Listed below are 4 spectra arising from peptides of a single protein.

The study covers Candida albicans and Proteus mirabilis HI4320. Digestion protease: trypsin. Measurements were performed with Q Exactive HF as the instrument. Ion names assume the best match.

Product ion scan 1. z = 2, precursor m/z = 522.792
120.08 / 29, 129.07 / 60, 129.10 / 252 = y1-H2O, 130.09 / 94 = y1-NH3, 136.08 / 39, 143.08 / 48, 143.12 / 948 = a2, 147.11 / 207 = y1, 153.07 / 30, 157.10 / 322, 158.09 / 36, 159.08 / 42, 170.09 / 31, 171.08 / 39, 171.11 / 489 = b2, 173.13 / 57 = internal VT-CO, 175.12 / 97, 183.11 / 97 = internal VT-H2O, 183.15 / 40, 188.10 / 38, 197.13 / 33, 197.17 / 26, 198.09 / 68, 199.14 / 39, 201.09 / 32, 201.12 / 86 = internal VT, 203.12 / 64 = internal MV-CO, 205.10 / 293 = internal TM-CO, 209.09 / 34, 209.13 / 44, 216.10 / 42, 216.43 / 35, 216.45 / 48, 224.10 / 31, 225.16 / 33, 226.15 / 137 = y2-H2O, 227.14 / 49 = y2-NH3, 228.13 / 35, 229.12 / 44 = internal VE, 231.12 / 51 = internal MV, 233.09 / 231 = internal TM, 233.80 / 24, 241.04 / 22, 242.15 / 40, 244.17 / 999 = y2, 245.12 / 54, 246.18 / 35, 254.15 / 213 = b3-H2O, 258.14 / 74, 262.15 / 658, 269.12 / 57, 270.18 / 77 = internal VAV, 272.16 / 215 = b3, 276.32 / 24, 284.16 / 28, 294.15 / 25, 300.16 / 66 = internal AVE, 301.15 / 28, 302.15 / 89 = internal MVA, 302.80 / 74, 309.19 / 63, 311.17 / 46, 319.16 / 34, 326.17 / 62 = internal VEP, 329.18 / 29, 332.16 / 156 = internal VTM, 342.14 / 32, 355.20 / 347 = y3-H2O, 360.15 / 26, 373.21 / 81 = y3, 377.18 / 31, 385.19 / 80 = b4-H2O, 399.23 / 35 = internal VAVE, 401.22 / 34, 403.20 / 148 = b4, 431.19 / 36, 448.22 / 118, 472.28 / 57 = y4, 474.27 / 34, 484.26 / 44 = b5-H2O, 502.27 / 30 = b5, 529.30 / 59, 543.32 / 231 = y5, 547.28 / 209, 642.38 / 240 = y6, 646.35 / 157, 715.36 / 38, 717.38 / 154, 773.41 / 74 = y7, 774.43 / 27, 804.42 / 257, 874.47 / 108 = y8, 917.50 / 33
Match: AVTMVAVEPK
Posterior probability: 99%
Probable co-eluting peptide: GALSAVVADSR (2+), giving b2 129.07, y1 175.12, b3 242.15, y2 262.15, b4 329.18, y4 448.22, y5 547.28, y6 646.35, y7 717.38, y8 804.42, y9 917.50

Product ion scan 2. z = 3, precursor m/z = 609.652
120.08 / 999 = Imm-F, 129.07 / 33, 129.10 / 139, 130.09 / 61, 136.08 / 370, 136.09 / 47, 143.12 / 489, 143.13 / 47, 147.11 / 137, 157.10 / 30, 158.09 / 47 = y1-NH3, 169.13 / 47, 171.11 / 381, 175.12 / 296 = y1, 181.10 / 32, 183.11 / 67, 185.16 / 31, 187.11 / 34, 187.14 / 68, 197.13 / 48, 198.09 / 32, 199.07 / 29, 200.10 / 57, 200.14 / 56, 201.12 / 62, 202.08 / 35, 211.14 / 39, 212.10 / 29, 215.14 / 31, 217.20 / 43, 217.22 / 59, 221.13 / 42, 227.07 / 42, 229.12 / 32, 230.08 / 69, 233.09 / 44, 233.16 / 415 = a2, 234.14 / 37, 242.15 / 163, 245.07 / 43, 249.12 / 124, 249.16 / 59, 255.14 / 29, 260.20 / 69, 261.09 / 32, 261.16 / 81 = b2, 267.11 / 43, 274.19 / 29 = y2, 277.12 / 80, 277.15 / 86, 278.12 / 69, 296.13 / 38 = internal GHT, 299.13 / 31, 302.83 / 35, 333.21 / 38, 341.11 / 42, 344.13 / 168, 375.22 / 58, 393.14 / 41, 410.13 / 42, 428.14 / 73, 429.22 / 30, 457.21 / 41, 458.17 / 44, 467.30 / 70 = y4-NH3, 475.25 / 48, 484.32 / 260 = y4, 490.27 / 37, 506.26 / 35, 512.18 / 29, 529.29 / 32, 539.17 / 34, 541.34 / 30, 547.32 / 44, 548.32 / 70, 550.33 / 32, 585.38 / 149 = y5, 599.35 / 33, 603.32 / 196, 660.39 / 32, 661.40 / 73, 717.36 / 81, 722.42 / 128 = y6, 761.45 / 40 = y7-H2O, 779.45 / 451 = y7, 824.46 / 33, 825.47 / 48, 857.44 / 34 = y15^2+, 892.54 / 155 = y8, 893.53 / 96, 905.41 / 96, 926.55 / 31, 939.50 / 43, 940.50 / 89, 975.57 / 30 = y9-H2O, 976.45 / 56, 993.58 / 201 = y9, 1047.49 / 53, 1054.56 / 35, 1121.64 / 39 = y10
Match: IFEDNSQTIGHTPLVR
Posterior probability: 99%
Probable co-eluting peptide: AVAAGMNPMDLK (2+), giving y1 147.11, b2 171.11, b3 242.15, y2 260.20, y3 375.22, y4 506.26, y5 603.32, y6 717.36, y10 1047.49

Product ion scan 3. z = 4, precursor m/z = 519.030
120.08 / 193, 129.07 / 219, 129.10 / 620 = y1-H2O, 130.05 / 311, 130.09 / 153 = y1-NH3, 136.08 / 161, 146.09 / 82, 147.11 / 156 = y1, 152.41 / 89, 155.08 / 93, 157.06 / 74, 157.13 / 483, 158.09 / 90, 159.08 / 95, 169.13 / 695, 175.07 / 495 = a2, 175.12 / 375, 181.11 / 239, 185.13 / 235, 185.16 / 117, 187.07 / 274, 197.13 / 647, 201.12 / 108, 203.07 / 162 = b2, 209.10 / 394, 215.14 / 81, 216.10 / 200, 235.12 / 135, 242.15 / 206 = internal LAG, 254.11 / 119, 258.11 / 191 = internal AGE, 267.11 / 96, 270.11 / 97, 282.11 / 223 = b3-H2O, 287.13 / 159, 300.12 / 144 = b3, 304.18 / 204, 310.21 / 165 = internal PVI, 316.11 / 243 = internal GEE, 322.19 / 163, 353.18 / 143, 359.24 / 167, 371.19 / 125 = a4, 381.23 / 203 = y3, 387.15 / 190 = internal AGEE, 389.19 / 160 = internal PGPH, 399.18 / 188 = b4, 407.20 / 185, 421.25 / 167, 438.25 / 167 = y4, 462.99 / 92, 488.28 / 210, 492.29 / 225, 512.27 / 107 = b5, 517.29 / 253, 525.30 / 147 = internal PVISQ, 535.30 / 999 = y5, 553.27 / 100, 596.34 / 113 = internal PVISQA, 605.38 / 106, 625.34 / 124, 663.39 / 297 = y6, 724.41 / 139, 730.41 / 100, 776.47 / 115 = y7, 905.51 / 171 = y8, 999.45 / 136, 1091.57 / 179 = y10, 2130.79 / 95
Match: DSPVISQALAGEEIKPGPHK
Posterior probability: 99%
Probable co-eluting peptide: HAIVAITEHVC[+57.0215]DVHELAR (4+), giving y1 175.12, b2 209.10, b3 322.19, y3 359.24, y4 488.28, b5 492.29, b6 605.38, y5 625.34, y6 724.41

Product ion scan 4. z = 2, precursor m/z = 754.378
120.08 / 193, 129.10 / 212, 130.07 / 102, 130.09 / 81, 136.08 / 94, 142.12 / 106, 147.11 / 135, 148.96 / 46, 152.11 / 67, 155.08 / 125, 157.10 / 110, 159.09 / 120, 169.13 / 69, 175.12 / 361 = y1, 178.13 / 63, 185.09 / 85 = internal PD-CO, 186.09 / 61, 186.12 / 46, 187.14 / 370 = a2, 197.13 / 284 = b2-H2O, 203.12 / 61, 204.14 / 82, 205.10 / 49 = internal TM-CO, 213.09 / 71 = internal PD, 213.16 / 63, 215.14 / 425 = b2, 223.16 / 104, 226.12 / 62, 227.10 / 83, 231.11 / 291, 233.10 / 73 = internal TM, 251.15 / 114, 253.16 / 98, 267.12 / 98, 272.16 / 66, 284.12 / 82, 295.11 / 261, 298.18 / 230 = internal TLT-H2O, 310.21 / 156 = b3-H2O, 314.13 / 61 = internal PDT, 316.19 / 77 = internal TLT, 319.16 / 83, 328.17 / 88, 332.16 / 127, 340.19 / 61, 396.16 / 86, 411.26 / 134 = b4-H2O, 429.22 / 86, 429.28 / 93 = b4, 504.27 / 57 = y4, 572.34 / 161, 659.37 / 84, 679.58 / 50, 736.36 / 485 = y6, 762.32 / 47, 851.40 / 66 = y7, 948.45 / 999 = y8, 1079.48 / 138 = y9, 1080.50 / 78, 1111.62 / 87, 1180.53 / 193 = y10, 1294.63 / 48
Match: LTLTMPDTMSIER
Posterior probability: 99%

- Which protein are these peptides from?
  Cysteine synthase (cysK, B4EZR5, Proteus mirabilis).

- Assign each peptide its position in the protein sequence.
  IFEDNSQTIGHTPLVR (4-19), LTLTMPDTMSIER (88-100), AVTMVAVEPK (196-205), DSPVISQALAGEEIKPGPHK (206-225).

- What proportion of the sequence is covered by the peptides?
  59 of 317 residues, which is 19%.